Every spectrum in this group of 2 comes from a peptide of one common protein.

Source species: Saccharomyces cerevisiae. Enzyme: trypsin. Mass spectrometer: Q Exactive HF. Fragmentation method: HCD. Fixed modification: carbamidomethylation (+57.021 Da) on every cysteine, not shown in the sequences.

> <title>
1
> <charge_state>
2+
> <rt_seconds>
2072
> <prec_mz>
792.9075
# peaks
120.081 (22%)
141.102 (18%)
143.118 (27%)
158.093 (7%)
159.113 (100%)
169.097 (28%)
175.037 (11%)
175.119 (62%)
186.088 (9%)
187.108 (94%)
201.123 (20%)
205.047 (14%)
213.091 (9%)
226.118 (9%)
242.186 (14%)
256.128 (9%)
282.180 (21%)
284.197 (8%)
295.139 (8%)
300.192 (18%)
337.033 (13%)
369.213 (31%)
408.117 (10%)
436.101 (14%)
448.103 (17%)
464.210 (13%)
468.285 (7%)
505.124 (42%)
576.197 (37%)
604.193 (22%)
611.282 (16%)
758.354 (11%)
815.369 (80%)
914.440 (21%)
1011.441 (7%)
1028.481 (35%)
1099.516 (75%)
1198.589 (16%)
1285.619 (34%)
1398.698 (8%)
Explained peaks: 175.119: y1 +R | 464.210: y4 +SSD | 611.282: y5 +F | 758.354: y6 +F | 815.369: y7 +G | 914.440: y8 +V | 1028.481: y9 +N | 1099.516: y10 +A | 1198.589: y11 +V | 1285.619: y12 +S | 1398.698: y13 +L | 187.108: b2 +SV | 300.192: b3 +L | 158.093: y1-NH3 | 169.097: b2-H2O | 282.180: b3-H2O | 369.213: b4-H2O | 468.285: b5-H2O | 159.113: a2 | 186.088: int AN | 201.123: int LS | 120.081: Imm-F
Assignment: SVLSVANVGFFSSDR
Match confidence: very high, 99%

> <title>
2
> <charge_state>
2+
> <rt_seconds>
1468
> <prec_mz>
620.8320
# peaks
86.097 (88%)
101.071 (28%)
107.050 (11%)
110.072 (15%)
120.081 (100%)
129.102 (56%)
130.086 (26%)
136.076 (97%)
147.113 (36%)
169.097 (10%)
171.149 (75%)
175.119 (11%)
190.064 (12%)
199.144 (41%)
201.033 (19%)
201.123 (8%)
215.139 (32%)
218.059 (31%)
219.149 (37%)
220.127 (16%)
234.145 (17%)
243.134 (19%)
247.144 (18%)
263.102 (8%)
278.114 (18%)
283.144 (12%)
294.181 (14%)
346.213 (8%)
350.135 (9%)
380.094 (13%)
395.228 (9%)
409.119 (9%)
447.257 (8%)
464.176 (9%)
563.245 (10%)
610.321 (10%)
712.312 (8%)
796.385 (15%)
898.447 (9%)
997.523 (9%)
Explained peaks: 147.113: y1 +K | 234.145: y2 +S | 447.257: y4 +NV | 610.321: y5 +Y | 796.385: y7 +AD | 199.144: b2 +VV | 346.213: b3 +F | 129.102: y1-H2O | 130.086: y1-NH3 | 171.149: a2 | 219.149: int VF-CO | 247.144: int VF | 278.114: int YN | 350.135: int ADY | 464.176: int ADYN | 120.081: Imm-F | 136.076: Imm-Y
Assignment: VVFVADYNVSK
Match confidence: very high, 99%

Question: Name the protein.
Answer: Glycogen phosphorylase (GPH1, P06738).

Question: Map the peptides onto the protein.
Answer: VVFVADYNVSK (713-723), SVLSVANVGFFSSDR (872-886).

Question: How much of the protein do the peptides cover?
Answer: 3% coverage, from 26 of 902 residues.